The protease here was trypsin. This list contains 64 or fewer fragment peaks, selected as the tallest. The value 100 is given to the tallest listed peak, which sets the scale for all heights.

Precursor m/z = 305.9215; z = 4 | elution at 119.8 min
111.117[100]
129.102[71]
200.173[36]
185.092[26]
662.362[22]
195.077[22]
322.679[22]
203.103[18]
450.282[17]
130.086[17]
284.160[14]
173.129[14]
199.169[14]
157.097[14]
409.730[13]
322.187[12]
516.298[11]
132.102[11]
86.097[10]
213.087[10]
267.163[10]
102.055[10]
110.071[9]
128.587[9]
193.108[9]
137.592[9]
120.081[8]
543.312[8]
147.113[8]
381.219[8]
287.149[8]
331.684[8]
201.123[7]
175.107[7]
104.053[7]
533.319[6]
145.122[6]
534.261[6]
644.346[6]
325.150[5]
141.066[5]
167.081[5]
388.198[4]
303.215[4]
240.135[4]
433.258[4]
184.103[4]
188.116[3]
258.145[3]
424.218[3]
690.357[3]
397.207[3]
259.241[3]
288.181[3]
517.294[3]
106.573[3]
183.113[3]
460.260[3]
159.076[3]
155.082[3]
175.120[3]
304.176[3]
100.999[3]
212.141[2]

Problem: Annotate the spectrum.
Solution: immonium E = 102.055, immonium M = 104.053, y1-H2O = 129.102, y1-NH3 = 130.086, y1 = 147.113, a2 = 175.107, b2-H2O = 185.092, b2 = 203.103, VTG-H2O internal = 240.135, VTG internal = 258.145, y4++ = 267.163, b3-H2O = 284.160, y2 = 303.215, y5-H2O++ = 322.679, y5++ = 331.684, y6++ = 381.219, y7++ = 409.730, y8++ = 460.260, y4-NH3 = 516.298, y4 = 533.319, y5-H2O = 644.346, y5 = 662.362

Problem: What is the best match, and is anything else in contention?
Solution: TTVTGVEMVRK [near certain, 99%]

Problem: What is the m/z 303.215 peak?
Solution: m/z 303.215 is identified as y2, representing the last 2 residues (RK), charge 1+.

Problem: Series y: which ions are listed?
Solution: y1, y2, y4, y5, y6, y7 and y8.